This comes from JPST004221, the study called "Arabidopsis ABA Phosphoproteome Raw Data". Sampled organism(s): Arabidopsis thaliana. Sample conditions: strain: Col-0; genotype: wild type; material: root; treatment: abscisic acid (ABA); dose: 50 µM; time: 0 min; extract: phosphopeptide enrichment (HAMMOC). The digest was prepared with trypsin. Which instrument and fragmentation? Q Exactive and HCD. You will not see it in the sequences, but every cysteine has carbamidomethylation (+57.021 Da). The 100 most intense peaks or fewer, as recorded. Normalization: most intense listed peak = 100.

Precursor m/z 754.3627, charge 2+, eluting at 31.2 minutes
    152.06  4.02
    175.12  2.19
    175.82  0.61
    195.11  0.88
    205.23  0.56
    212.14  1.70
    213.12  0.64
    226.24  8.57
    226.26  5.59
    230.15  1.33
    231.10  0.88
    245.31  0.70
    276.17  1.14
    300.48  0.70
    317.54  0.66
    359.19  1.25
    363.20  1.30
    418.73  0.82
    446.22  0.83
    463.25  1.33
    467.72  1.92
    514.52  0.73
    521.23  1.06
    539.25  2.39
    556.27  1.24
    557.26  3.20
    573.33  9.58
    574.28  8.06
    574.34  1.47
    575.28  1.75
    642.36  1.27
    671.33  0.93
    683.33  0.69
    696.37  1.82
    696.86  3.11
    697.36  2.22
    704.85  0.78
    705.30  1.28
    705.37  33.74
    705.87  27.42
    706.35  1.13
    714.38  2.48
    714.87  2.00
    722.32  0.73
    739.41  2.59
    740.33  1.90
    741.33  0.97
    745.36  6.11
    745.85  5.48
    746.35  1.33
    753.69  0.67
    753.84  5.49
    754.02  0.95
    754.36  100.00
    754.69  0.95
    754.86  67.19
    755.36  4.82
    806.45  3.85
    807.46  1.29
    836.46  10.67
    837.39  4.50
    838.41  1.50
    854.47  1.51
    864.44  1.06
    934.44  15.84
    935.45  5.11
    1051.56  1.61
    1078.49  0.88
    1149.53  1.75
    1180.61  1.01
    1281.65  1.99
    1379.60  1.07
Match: KTESQPPS[+79.9663]PLSTR 99%
PTMs: phosphorylation on S8
Error: +1.9 ppm
Share of listed intensity explained: 84%
Backbone bonds with an ion: 10 of 12
Neutral mass: 1506.711 Da
Stretches of unproven order: K1-T2, P9-L10
Peak assignments:
mz,ion
175.12,y(1)
195.11,int. PP
212.14,b(2)-H2O
213.12,b(2)-NH3
230.15,b(2)
231.10,int. TE
276.17,y(2)
359.19,b(3)
363.20,y(3)
418.73,y(8)-H3PO4++
446.22,b(4)
467.72,y(8)++
556.27,b(5)-H2O
557.26,b(5)-NH3
573.33,y(5)
574.28,b(5)
574.34,y(5) isotope
575.28,b(5) isotope
642.36,y(6)-H3PO4
671.33,b(6)
705.37,prec-H3PO4++
705.87,prec-H3PO4++ isotope
722.32,y(6)-H2O
739.41,y(7)-H3PO4
740.33,y(6)
741.33,y(6) isotope
745.36,prec-H2O++
745.85,prec-H2O++ isotope
754.36,prec++
754.86,prec++ isotope
755.36,prec++ 2nd isotope
836.46,y(8)-H3PO4
837.39,y(7)
934.44,y(8)
935.45,y(8) isotope
1051.56,y(10)-H3PO4
1149.53,y(10)
1281.65,y(12)-H3PO4